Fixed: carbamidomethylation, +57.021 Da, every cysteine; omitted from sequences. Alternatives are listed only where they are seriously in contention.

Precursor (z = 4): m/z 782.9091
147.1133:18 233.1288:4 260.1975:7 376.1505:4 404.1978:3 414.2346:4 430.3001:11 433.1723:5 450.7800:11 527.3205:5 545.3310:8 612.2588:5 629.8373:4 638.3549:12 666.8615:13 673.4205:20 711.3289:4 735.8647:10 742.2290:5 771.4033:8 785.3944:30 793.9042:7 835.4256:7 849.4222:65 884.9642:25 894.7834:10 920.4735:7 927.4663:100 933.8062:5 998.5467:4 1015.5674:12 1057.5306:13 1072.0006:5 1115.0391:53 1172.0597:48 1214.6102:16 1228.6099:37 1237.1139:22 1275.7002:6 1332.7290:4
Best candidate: [Gln->pyro-Glu]-QYDGSGRPYPRPLVQVGPYDNLKDVALK (0.90)
PTMs: cyclisation to pyroglutamate on the N-terminus; Precursor mass error: -0.6 ppm; Share of listed intensity explained: 79%; Backbone bonds with an ion: 13 of 27; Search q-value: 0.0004; Observed mass: 3127.607 Da; Order taken from the database: Q1-L13, P18-Y19, V25-A26
Peak identities: 927.4663 (b17²⁺) | 849.4222 (b15²⁺) | 1115.0391 (b20²⁺) | 1172.0597 (b21²⁺) | 1228.6099 (b22²⁺) | 785.3944 (b14²⁺) | 673.4205 (y6) | 147.1133 (y1) | 666.8615 (y12²⁺) | 1057.5306 (b19²⁺) | 638.3549 (y11²⁺) | 1015.5674 (y9) | 450.7800 (y8²⁺) | 430.3001 (y4) | 735.8647 (b13²⁺) | 545.3310 (y5) | 260.1975 (y2) | 1275.7002 (y11) | 527.3205 (y5-H2O) | 433.1723 (int. GPYD) | 1332.7290 (y12) | 376.1505 (int. PYD) | 998.5467 (y9-NH3) | 629.8373 (y11-NH3²⁺) | 414.2346 (int. KDVA)

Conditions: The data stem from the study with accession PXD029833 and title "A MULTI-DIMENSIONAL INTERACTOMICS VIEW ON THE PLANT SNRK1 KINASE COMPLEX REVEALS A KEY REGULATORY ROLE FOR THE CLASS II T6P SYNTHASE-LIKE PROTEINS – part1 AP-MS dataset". This one is from Arabidopsis thaliana. The protease here was trypsin.